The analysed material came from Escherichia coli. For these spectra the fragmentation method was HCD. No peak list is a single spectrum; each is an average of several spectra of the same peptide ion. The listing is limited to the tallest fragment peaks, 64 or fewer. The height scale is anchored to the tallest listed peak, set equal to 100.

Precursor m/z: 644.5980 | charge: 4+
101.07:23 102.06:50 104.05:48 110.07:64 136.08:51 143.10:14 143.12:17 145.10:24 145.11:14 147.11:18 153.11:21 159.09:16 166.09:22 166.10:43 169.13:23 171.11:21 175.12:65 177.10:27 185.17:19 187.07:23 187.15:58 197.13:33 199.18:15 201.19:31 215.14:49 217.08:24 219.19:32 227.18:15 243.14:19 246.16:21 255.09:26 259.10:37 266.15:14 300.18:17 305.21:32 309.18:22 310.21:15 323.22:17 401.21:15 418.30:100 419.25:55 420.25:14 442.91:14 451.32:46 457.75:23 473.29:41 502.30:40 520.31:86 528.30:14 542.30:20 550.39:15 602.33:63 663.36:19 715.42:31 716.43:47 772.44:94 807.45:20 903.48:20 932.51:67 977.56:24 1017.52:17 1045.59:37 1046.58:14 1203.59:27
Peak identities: 175.12: y1 +R | 246.16: y2 +A | 473.29: y4 +NL | 602.33: y5 +E | 715.42: y6 +L | 772.44: y7 +G | 903.48: y8 +M | 1017.52: y9 +N | 1203.59: y11 +GE | 419.25: b1 +(+304.21)-N | 520.31: b2 +T | 716.43: b4 +PV | 932.51: b6 +SE | 1045.59: b7 +L | 502.30: b2-H2O | 102.06: Imm-E | 104.05: Imm-M | 305.21: intact tag | 420.25: b1 M+1 | 1046.58: b7 M+1
Top candidate: (+304.21)-NTPVSELITLGENMGLENLAR
Assignment confidence: 0.99
Chemical formula: C103[13C]7H187N30[15N]O37S; Calculated monoisotopic mass: 2574.3630 Da; Explained intensity: 43%; Backbone bonds with an ion: 14 of 20; Protein match: Transcription termination factor Rho (rho, P0AG30); Organism: Escherichia coli; Residues the ladder does not order: P3-V4, S5-E6, I8-L10, G11-E12, N18-L19